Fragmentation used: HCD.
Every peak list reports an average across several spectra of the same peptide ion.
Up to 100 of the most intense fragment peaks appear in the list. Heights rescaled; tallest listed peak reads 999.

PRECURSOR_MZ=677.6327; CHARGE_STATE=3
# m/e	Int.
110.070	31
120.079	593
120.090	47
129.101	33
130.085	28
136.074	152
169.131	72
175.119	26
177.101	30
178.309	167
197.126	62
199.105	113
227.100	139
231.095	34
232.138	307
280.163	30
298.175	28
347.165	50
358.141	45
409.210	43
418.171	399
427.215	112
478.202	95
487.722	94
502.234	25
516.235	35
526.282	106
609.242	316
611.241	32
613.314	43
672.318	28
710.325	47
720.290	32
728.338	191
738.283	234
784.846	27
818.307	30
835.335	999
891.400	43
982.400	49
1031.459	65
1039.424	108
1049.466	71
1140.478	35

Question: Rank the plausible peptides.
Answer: PVTEVSDYTGFPEMMDGR (confidence 0.99)

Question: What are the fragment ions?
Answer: y1+ at 175.12, y2+ at 232.14, y3+ at 347.17, y4+ at 478.20, y5+ at 609.24, y6+ at 738.28, y7+ at 835.34, y7++ at 418.17, y8+ at 982.40, y9+ at 1039.42, y10+ at 1140.48, b2+ at 197.13, b3+ at 298.18, b4+ at 427.22, b5+ at 526.28, b6+ at 613.31, b7+ at 728.34, b8+ at 891.40, b10+ at 1049.47, y4-NH3++ at 231.10, y7-NH3+ at 818.31, b3-H2O+ at 280.16, b7-H2O+ at 710.33, b10-H2O+ at 1031.46, a2+ at 169.13, int PE-CO at 199.11, int PE at 227.10, int PEM at 358.14, imm(F) at 120.08, imm(Y) at 136.07

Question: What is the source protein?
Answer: Bifunctional purine biosynthesis protein PurH (purH, P15639), residues 50 to 67.

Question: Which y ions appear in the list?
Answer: y1, y2, y3, y4, y5, y6, y7, y8, y9 and y10.

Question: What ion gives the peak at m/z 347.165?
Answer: m/z 347.165 = y3+; the last 3 residues (DGR), charge 1+.

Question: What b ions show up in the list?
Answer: b2, b3, b4, b5, b6, b7, b8 and b10.